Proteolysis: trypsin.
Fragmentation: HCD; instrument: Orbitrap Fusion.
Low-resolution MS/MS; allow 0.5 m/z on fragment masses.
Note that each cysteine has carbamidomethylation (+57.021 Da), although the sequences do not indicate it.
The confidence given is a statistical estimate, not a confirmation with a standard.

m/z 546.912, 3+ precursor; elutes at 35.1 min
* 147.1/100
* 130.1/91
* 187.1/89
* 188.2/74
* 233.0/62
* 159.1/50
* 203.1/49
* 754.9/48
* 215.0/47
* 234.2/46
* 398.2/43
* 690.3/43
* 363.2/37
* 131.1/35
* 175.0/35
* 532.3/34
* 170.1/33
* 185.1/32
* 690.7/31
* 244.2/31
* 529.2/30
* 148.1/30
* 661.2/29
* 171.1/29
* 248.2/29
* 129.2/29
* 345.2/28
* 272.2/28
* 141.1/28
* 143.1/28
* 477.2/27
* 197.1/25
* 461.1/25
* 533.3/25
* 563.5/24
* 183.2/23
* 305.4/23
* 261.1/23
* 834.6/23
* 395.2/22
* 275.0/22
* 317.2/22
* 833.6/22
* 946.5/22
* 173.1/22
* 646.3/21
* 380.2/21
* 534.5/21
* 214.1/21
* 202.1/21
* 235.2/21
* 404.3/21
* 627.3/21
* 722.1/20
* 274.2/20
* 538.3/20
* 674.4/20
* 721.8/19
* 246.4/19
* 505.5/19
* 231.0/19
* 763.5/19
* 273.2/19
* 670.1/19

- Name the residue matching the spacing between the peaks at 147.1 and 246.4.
  Spacing 99.3 -> valine (V), residue mass 99.1.

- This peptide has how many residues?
  15 residues in total.

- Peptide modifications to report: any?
  None.

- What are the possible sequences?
  #1 MESSDGRGEDDLTVK: 99%

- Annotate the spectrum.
  y1-H2O	129.2
y1	147.1
a2	233.0
y2	246.4
b2	261.1
y12++	646.3
y6	690.3
b7	763.5

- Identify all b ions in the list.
  b2 and b7.

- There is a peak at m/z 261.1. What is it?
  m/z 261.1 = b2; the first 2 residues (ME), charge 1+.

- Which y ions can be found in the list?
  y1, y2, y6 and y12.

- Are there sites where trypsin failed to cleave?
  1, on the C-terminal side of R7.